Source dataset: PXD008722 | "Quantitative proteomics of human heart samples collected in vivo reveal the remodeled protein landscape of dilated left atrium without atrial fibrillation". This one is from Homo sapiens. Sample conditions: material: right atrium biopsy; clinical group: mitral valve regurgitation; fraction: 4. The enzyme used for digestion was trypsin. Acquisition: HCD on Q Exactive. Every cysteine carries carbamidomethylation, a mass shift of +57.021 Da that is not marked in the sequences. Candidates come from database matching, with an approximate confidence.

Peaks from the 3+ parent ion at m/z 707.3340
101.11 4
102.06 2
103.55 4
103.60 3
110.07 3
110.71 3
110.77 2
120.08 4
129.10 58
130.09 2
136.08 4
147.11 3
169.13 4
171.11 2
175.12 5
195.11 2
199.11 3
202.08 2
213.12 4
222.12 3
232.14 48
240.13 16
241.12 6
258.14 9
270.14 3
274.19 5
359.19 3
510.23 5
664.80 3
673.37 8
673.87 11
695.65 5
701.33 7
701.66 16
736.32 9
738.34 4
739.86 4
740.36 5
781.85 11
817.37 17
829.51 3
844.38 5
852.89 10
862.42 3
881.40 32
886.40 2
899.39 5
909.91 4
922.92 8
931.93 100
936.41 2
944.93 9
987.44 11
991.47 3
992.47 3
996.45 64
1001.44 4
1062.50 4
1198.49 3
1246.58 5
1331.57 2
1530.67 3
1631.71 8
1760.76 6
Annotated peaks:
y1	175.12
y2	232.14
y4	510.23
y6	736.32
y7	899.39
y10++	664.80
y11++	738.34
y12++	781.85
y13++	817.37
y14++	852.89
y15++	881.40
y16++	931.93
y17++	996.45
b2	258.14
b3	359.19
b16++	944.93
y9-NH3	1198.49
y14-NH3++	844.38
y16-H2O++	922.92
y17-H2O++	987.44
b2-H2O	240.13
b2-NH3	241.12
b16-NH3++	936.41
a1	101.11
parent-H2O+++	701.33
parent-NH3+++	701.66
Imm-E	102.06
Imm-F	120.08
Imm-Y	136.08
Candidate sequences:
- KETGAASFLCRYPEYDGR | confident, 99%
Modified residues: only the fixed ones
Monoisotopic mass: 2118.9793 Da
Precursor error: +0.4 ppm
Precursor neutral mass: 2118.980 Da
Order not fixed by the main ion series: L9-R11, P13-E14, Y15-D16